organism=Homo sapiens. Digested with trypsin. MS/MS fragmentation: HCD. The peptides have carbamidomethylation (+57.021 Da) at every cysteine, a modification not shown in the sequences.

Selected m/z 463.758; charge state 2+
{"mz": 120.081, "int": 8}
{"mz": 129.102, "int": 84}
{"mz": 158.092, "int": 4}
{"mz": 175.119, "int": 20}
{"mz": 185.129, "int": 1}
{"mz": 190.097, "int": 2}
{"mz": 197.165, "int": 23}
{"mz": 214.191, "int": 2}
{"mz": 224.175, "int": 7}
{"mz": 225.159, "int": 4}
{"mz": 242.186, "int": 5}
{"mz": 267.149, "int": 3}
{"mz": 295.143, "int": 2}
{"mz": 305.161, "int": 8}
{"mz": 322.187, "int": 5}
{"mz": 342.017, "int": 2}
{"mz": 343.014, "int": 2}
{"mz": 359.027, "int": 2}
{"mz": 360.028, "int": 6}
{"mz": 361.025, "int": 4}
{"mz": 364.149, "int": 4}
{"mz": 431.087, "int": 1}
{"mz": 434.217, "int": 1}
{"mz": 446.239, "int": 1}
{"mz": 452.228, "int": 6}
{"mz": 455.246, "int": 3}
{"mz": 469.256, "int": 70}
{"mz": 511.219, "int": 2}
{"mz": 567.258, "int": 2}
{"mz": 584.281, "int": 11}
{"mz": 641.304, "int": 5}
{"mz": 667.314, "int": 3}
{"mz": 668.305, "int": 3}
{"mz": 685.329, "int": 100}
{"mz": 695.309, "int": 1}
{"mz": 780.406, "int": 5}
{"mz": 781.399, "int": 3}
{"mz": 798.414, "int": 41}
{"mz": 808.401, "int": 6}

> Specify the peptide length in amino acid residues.
7 residues.

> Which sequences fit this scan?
{"KITN(deam)FFR": "99%"}

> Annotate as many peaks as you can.
120.081 imm(F), 158.092 y1-NH3, 175.119 y1, 214.191 a2, 224.175 b2-H2O, 225.159 b2-NH3, 242.186 b2, 267.149 internal FF-CO, 295.143 internal FF, 305.161 y2-NH3, 322.187 y2, 364.149 internal TN(deam)F, 452.228 y3-NH3, 455.246 parent-NH3++, 469.256 y3, 511.219 internal TN(deam)FF, 567.258 y4-NH3, 584.281 y4, 667.314 y5-H2O, 668.305 y5-NH3, 685.329 y5, 780.406 y6-H2O, 798.414 y6

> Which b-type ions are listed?
b2.

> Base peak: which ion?
It is y5 at m/z 685.329: the last 5 residues (TNFFR), charge 1+.

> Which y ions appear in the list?
y1, y2, y3, y4, y5 and y6.